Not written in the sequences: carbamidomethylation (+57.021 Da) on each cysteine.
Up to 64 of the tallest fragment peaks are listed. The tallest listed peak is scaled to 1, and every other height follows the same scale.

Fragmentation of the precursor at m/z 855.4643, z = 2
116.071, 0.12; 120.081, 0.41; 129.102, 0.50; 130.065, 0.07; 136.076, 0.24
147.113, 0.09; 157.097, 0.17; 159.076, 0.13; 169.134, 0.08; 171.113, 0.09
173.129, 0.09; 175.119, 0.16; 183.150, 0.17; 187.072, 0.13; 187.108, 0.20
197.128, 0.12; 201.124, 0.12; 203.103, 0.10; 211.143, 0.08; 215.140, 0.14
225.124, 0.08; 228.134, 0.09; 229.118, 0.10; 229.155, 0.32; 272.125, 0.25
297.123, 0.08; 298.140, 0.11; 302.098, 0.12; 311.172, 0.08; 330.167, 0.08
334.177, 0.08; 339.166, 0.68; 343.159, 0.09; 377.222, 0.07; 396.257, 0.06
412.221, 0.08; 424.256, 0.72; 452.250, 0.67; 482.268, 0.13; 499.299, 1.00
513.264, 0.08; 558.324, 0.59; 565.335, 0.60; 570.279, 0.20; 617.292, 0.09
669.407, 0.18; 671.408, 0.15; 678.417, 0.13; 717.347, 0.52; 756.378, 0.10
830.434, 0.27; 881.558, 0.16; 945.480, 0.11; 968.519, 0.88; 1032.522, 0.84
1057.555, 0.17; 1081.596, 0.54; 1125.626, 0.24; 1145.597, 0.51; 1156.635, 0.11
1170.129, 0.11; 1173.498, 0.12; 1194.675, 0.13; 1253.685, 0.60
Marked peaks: y1 175.119, a2 197.128, b2 225.124, a3 311.172, int. ISE 330.167, b3 339.166, a4 424.256, b4 452.250, y4-NH3 482.268, y4 499.299, b5 565.335, y6 669.407, b6 678.417, y8 945.480, y9-CH4SO 968.519, y9 1032.522, y10-CH4SO 1081.596, y10 1145.597
Peptide candidates: {"(pyro)-QLNILISEM(ox)GLPLNR": "99%"}
Formula: C75H128N20O23S
Precursor error: -2.4 ppm
Share of listed intensity explained: 48%
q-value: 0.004
Observed mass: 1708.914 Da
Order taken from the database: Q1-L2, E8-M9, G10-L11, P12-N14

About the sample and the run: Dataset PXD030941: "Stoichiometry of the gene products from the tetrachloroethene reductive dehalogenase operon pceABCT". The peptides come from proteins digested with trypsin. Spectra from Orbitrap Exploris 480.